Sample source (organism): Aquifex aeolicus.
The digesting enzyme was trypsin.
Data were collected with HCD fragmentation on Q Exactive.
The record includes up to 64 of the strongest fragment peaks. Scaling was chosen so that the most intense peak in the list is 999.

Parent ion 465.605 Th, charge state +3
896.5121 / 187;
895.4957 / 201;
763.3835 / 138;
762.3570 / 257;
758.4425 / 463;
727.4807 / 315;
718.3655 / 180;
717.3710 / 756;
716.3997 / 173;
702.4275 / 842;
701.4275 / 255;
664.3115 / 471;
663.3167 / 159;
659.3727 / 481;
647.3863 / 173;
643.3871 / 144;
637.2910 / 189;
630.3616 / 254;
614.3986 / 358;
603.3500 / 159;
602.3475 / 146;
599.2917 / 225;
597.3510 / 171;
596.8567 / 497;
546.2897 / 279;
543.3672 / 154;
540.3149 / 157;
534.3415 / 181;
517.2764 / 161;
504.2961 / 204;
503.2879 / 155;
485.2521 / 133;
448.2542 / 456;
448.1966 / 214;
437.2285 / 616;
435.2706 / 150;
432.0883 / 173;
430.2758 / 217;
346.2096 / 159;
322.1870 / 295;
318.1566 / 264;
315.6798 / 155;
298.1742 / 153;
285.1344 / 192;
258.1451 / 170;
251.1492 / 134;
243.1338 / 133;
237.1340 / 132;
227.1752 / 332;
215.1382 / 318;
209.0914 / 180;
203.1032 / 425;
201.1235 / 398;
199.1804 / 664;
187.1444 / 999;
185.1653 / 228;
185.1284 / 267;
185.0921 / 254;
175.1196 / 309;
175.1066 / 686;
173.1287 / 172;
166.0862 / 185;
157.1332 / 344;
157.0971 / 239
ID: TTLALHVIAEAQK [0.99]
Molecular formula: C62H107N17O19
Explained intensity: 27%
Backbone bonds with an ion: 8 of 12
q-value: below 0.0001
Organism: Aquifex aeolicus
Neutral mass: 1393.793 Da
Order not fixed by the main ion series: A4-L5, A9-E10, A11-K13
Fragment assignments: 175.11 a2, 185.09 b2-H2O, 203.10 b2, 258.15 y2-NH3, 298.17 b3-H2O, 322.19 int ALH, 346.21 y3, 435.27 int LALH, 448.25 y8(2+), 540.31 y10(2+), 546.29 y5, 596.86 y11(2+), 647.39 y12(2+), 659.37 y6, 758.44 y7, 895.50 y8